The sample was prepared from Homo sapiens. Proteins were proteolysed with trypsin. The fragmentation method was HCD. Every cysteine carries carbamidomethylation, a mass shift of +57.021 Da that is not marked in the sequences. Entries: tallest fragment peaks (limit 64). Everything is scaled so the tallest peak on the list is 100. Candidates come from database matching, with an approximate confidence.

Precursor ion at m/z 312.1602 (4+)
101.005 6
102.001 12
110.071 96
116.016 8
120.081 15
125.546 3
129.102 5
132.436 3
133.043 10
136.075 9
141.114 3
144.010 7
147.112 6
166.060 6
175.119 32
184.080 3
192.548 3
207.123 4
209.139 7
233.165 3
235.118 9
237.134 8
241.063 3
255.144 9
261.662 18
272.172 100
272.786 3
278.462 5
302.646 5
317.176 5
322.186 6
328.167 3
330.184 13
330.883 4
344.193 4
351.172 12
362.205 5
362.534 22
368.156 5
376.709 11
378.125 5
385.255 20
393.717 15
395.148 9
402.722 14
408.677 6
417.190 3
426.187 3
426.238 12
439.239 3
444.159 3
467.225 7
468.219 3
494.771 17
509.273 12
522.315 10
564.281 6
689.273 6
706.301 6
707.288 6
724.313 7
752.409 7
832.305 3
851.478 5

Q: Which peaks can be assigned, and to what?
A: y1 +R (175.119) | y2 +P (272.172) | y3 +I (385.255) | y4 +H (522.315) | y4^2+ (261.662) | y6 +TE (752.409) | y6^2+ (376.709) | y7 +V (851.478) | y7^2+ (426.238) | y8^2+ +H (494.771) | y8^3+ (330.184) | y9^3+ +P (362.534) | b3 +CPH (395.148) | b6 +VTE (724.313) | y2-17 (255.144) | y5-18^2+ (317.176) | b6-18 (706.301) | a1 (133.043) | int PH-28 (207.123) | int HV-28 (209.139) | int PH (235.118) | int HV (237.134) | int TEH (368.156) | int HVTE (467.225) | int PHVTE (564.281) | imm H (110.071)

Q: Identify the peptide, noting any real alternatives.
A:
1. CPHVTEHIPR | 0.99

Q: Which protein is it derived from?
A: Lanosterol synthase (LSS, P48449), residues 471 to 480.

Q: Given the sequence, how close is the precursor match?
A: Calculation gives m/z 312.1594, hence an error of +2.6 ppm.

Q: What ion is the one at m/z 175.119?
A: It is y1 at m/z 175.119: the last residue (R), charge 1+.